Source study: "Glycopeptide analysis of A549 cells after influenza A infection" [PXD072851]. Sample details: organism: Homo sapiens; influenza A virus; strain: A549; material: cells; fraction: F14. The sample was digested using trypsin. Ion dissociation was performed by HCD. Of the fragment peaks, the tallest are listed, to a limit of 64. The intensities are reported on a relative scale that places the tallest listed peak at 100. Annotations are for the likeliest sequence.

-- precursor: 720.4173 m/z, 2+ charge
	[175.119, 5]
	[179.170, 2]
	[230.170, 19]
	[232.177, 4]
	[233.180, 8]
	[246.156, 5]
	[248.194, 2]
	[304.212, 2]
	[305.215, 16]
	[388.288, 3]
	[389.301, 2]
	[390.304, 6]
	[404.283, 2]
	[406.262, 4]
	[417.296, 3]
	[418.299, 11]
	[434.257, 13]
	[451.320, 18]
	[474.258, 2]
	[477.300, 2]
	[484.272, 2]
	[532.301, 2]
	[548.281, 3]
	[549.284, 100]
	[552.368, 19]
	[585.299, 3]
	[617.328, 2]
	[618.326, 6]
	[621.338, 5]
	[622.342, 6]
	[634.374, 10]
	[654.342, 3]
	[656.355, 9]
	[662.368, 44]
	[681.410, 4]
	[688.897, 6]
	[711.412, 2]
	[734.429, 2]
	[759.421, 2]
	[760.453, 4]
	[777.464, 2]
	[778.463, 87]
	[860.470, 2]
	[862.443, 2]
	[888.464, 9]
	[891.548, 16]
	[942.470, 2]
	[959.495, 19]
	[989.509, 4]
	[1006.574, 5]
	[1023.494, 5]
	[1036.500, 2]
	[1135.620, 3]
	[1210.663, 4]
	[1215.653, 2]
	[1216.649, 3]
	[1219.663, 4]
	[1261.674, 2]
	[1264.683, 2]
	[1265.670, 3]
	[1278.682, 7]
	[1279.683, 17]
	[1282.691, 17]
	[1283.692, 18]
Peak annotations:
- 305.215: cleaved tag
- 406.262: a1
- 434.257: b1
- 451.320: y1
- 549.284: b2
- 552.368: y2
- 634.374: a3
- 662.368: b3
- 681.410: y3
- 711.412: precursor-H2O^2+
- 759.421: b4
- 760.453: y4-H2O
- 778.463: y4
- 860.470: a5
- 888.464: b5
- 891.548: y5
- 989.509: b6
- 1006.574: y6
Suggested sequence: (tmtpro)-EDIPETK(tmtpro) (prob. 0.99)
Molecular formula: C51[13C]14H108N10[15N]4O21 | Cleavages seen: 6 of 6 | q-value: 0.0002 | Taxon: Homo sapiens | Order not fixed by the main ion series: none